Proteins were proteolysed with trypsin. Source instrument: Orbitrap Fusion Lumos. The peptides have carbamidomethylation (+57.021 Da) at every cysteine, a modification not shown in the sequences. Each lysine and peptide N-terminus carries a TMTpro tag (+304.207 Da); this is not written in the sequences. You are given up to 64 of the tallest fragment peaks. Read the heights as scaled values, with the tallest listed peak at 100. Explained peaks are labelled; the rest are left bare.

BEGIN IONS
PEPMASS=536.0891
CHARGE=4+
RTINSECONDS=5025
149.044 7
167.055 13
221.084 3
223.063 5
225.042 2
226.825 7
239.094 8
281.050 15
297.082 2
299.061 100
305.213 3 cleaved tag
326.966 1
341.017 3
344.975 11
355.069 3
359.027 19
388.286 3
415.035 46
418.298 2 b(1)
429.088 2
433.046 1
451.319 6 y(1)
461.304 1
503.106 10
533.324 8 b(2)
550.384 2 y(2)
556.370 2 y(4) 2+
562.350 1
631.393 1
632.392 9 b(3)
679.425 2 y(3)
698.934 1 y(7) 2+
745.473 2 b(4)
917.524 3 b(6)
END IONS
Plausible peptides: {"LDVLDGLKEVK": 0.90}
Modified residues: only the fixed ones
Elemental formula: C79[13C]21H172N16[15N]6O27
Explained intensity: 13%
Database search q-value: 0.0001
Residues whose order the peaks leave open: D5-G6